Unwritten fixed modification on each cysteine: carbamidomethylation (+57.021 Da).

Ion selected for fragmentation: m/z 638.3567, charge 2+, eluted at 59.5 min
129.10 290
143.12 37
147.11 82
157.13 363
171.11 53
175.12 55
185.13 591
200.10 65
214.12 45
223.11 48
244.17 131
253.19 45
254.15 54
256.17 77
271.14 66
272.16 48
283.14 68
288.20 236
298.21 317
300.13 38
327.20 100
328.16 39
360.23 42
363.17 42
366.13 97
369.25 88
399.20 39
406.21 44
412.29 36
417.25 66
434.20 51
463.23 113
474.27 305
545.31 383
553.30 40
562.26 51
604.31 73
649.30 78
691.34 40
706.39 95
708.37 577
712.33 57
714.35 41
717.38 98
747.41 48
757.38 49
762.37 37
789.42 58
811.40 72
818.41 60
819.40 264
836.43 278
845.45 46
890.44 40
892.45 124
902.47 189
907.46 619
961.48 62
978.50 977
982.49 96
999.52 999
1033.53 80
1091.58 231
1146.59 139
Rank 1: ALIAAQYAGGNVK
Estimated probability: 0.99
Alternative assignments: none close
Mods: none
Calculated monoisotopic mass: 1274.6983 Da
Error: +0.4 ppm
Explained intensity: 62%
Bonds covered: 10 of 12
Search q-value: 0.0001
Protein: Elongation factor 1-gamma (g.16936, A0A1B6GUQ3)
Location: 25-37
Observed mass: 1274.699 Da
What each peak is: y1-H2O (129.10), y1 (147.11), a2 (157.13), b2 (185.13), AQ internal (200.10), NV internal (214.12), IAA internal (256.17), AAQ internal (271.14), b3 (298.21), AGGN internal (300.13), GGNV internal (328.16), y3 (360.23), AQY internal (363.17), b4 (369.25), y4 (417.25), AAQY internal (434.20), y5 (474.27), y6 (545.31), y7-NH3 (691.34), y7 (708.37), y8-NH3 (819.40), y8 (836.43), y9-NH3 (890.44), y9 (907.46), y10-NH3 (961.48), y10 (978.50), y11 (1091.58)
Looks chimeric with: GLTIGEPHIDPK (2+), giving b2 (171.11), y2 (244.17), b3 (272.16), y6 (706.39), y8 (892.45), b10 (1033.53)

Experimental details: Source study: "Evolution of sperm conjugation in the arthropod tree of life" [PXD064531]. Sample conditions: organism: Cuerna striata; material: spermatostyles (pooled from several males); extract: SDS-PAGE gel slice, in-gel tryptic digest; fraction: gel slice 3. Protease used: trypsin. MS/MS acquired on Orbitrap Fusion Lumos.